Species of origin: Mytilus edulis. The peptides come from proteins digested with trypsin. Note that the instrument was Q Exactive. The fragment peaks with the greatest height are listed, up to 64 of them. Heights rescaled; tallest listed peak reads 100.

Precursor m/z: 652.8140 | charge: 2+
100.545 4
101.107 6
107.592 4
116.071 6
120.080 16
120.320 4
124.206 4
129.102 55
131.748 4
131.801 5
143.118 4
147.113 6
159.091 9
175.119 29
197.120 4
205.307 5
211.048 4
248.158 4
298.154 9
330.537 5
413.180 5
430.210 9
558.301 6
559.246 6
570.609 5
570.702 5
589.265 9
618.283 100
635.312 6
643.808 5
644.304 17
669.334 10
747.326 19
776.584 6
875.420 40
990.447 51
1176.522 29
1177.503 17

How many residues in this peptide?
Residues: 11.

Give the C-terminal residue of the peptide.
Arginine (R)

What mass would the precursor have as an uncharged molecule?
1303.613 Da, i.e. (m/z − 1.00728) × 2.

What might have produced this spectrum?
{"KWDKEPSSGDR": "very high, 99%"}

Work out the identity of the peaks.
a1 at 101.107 | imm. W at 159.091 | y1 at 175.119 | b2-17 at 298.154 | b3-17 at 413.180 | b3 at 430.210 | b4 at 558.301 | int(WDKE) at 559.246 | y6 at 618.283 | parent-18^2+ at 643.808 | parent-17^2+ at 644.304 | b5-18 at 669.334 | y7 at 747.326 | y8 at 875.420 | y9 at 990.447 | y10 at 1176.522

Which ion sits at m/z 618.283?
m/z 618.283: y6, the last 6 residues (PSSGDR), charge 1+.

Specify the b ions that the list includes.
b3 and b4.